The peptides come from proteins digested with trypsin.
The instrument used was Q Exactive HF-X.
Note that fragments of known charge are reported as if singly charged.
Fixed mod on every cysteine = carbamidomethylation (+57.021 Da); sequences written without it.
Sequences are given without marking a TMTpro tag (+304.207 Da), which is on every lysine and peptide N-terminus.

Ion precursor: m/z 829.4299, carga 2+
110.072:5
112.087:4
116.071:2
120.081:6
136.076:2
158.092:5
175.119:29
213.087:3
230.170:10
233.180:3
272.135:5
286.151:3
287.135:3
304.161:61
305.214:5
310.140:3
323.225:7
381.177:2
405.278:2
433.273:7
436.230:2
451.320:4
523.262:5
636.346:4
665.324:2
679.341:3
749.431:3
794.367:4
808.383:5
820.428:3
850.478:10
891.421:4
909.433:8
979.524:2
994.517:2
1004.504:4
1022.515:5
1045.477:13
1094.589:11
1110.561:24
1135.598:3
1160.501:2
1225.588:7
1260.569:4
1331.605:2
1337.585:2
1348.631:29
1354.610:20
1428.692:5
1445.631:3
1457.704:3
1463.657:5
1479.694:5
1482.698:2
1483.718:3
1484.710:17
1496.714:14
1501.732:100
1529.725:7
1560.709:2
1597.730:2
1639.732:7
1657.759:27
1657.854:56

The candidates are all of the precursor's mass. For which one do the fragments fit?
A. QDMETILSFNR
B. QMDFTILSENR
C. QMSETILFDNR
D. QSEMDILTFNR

Answer: A
Ion types: b and y; matched: 15 for A, 6 for B, 5 for C and 5 for D.

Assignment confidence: firm, 99%
Assignments:
mz,ion
175.119,y_1
436.230,y_3
523.262,y_4
636.346,y_5
749.431,y_6
850.478,y_7
979.524,y_8
1110.561,y_9
1225.588,y_10
433.273,b_1
679.341,b_3
808.383,b_4
909.433,b_5
1022.515,b_6
1135.598,b_7
158.092,y_1-NH3
272.135,y_2-NH3
891.421,b_5-H2O
1004.504,b_6-H2O
405.278,a_1
994.517,a_6
820.428,precursor-H2O^2+
1657.854,precursor
112.087,Imm-R-NH3
120.081,Imm-F
305.214,tag ion